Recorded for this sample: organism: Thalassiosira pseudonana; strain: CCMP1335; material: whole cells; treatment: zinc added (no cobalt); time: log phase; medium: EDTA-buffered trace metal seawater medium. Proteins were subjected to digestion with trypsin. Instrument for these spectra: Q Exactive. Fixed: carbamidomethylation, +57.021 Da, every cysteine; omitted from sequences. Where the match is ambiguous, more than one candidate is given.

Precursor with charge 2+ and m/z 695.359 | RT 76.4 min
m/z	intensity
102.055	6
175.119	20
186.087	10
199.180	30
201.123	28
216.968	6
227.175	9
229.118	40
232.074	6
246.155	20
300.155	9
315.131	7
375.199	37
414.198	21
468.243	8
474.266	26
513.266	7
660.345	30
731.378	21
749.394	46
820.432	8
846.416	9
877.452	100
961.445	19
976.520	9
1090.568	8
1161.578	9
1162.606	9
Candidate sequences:
1) VEANVGAPQVSYR - 99%
Modifications: none; Chemical formula: C60H96N18O20; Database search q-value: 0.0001; Observed mass: 1388.703 Da; Residues whose order the peaks leave open: V1-E2, P8-Y12
Annotation:
877.452	y8
749.394	y6
229.118	b2
375.199	y6++
201.123	a2
414.198	b4
731.378	y6-H2O
175.119	y1
186.087	AN internal
300.155	b3
976.520	y9
820.432	y7
1090.568	y10
315.131	EAN internal
513.266	b5
102.055	imm(E)